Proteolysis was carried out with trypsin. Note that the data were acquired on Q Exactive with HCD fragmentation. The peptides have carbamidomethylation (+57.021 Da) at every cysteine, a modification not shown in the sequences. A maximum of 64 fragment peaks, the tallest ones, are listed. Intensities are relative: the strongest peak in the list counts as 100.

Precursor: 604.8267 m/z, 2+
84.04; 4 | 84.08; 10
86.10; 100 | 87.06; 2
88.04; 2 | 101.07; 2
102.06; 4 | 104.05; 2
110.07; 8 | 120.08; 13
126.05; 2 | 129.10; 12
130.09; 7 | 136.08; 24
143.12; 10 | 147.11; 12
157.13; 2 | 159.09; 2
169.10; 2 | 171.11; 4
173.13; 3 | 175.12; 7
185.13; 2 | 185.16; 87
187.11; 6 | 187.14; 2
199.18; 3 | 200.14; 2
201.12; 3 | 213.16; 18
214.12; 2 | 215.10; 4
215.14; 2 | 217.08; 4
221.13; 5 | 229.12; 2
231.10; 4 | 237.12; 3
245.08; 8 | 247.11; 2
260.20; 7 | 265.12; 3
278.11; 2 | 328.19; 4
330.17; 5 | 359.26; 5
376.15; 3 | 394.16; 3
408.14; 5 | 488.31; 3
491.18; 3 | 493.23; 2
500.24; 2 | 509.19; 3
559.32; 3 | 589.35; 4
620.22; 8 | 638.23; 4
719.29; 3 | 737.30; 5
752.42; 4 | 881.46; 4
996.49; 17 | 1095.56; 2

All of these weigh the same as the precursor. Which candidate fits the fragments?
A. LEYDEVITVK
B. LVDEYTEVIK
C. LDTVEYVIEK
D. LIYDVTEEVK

Candidate B: LVDEYTEVIK. Per candidate, the matched b and y ions number 2 for A, 11 for B, 5 for C and 2 for D.

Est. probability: 99%
Annotation: imm. L/I 86.10, a2+ 185.16, imm. Y 136.08, b2+ 213.16, y8+ 996.49, y1+ 147.11, y1-H2O+ 129.10, imm. K-NH3 84.08, internal-DE 245.08, y1-NH3+ 130.09, y2+ 260.20, internal-VD-CO 187.11, y3+ 359.26, internal-TEV 330.17, internal-DEY 408.14, y6+ 752.42, internal-TE 231.10, b3+ 328.19, internal-DE-CO 217.08, y5+ 589.35, y7+ 881.46, internal-VD 215.10, imm. E-H2O 84.04, imm. E 102.06, y4+ 488.31, internal-EV-CO 201.12, internal-EYT-H2O 376.15, internal-YT 265.12, internal-YT-CO 237.12, internal-DEYT 509.19, internal-EYT 394.16, internal-EV 229.12, imm. D 88.04, internal-YTEV 493.23, y9+ 1095.56, internal-YT-H2O 247.11